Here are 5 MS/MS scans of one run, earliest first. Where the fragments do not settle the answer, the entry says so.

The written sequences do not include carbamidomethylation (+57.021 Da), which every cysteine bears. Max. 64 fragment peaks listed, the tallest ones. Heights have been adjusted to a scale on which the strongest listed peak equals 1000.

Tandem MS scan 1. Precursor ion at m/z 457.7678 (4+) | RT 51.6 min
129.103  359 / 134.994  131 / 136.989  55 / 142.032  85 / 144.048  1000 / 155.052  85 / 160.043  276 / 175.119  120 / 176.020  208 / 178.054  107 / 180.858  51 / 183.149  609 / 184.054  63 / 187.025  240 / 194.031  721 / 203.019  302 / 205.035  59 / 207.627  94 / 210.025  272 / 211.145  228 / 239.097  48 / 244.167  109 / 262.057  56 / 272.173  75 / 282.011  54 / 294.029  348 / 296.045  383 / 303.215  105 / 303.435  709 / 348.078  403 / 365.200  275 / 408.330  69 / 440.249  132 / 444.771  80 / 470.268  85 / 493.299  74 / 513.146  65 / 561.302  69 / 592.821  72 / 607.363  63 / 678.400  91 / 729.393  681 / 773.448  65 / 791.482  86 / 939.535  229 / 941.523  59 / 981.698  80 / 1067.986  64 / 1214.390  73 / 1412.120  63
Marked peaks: 175.119 -> y1, 303.215 -> y2, 561.302 -> y4, 729.393 -> y6, 365.200 -> y6^2, 939.535 -> y8, 470.268 -> y8^2, 773.448 -> y13^2, 211.145 -> b2, 444.771 -> b8^2, 493.299 -> b9^2, 207.627 -> y3-18^2, 183.149 -> a2
Candidate: PLAKDLLHPLPAEEKR at M+1 [99%]
Modifications: none
Backbone bonds with an ion: 8 of 15
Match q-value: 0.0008
Protein match: 40S ribosomal protein S27 (Dvir\GJ24684, B4M0L3)

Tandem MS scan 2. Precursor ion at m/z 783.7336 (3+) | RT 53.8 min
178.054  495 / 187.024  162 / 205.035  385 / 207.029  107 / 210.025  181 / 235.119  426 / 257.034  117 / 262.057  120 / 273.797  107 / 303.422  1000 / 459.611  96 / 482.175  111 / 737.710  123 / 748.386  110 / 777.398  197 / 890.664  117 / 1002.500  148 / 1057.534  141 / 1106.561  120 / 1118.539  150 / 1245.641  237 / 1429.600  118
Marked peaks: 1002.500 -> y9, 1245.641 -> y11, 748.386 -> y13^2, 1057.534 -> y19^2, 737.710 -> y20^3, 235.119 -> b2, 777.398 -> p-18^3
Candidate: HPGSFDIVHIKDSQGHVFATR at M+1 [60%]

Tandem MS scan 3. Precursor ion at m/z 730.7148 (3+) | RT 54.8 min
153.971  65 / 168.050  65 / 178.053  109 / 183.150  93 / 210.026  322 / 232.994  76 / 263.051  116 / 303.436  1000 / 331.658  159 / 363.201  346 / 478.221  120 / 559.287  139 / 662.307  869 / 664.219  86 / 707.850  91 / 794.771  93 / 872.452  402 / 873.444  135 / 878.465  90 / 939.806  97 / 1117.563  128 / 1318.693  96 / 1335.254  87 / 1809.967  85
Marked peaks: 363.201 -> y3, 478.221 -> y4, 662.307 -> y6, 331.658 -> y6^2, 872.452 -> y8, 878.465 -> y16^2, 1117.563 -> b10, 559.287 -> b10^2
Candidate: SSMKIGRIEDVTPIPSDSTR at M+1 [90%]
Modifications: none
Backbone bonds with an ion: 6 of 19
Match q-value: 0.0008

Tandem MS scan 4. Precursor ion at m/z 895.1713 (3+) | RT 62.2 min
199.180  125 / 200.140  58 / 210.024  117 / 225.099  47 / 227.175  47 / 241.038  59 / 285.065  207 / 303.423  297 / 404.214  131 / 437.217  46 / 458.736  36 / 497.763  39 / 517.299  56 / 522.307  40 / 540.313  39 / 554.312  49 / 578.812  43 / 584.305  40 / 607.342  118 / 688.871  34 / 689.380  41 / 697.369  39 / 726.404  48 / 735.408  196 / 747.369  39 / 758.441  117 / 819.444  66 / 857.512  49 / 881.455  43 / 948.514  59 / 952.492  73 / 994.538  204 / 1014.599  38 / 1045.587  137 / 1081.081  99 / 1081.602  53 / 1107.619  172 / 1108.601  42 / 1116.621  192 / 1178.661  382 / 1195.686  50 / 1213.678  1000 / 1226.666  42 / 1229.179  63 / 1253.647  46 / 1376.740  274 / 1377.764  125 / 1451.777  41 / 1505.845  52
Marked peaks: 404.214 -> y4, 517.299 -> y5, 758.441 -> y7, 857.512 -> y8, 1045.587 -> y10, 1116.621 -> y11, 1213.678 -> y12, 607.342 -> y12^2, 1376.740 -> y13, 688.871 -> y13^2, 1081.081 -> y21^2, 227.175 -> b2, 522.307 -> b5, 994.538 -> b10, 497.763 -> b10^2, 1107.619 -> b11, 554.312 -> b11^2, 1178.661 -> b12, 735.408 -> b14^2, 819.444 -> b16^2, 1195.686 -> y12-18, 1451.777 -> b14-18, 726.404 -> b14-18^2, 199.180 -> a2, 200.140 -> int AK, 225.099 -> int SH, 584.305 -> int PASTVQ
Candidate: LISHAGSLTNLAKYPASTVQILGAEK at M+1 [99%]
Modifications: none
Backbone bonds with an ion: 13 of 25
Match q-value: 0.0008
Protein match: Nucleolar protein 56 (Dvir\GJ22835, B4LXU2)

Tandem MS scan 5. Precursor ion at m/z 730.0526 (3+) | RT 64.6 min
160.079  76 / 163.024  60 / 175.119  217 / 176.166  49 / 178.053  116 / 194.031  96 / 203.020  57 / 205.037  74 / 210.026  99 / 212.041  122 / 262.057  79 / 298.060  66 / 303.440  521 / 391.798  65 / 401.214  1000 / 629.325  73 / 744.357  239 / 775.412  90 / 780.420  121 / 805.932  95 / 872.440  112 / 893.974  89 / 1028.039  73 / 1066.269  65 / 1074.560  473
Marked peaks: 175.119 -> y1, 401.214 -> y3, 629.325 -> y5, 744.357 -> y6, 872.440 -> y7, 775.412 -> b7, 1074.560 -> b10, 893.974 -> b16^2
Candidate: GRVFEVSLADLQKDIDPER at M+1 [90%]
Modifications: none
Backbone bonds with an ion: 7 of 18
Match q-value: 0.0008
Protein match: Small ribosomal subunit protein eS1 (RpS3A, B4MEW8)

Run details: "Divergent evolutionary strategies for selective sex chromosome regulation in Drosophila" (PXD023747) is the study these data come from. Origin (species): Drosophila virilis. The sample: treatment: FLAG pull-down of MSL2vir-FLAG; extract: anti-FLAG affinity purification, on-bead tryptic digest. Protease used: trypsin. Fragment spectra were generated by HCD and measured on Q Exactive HF.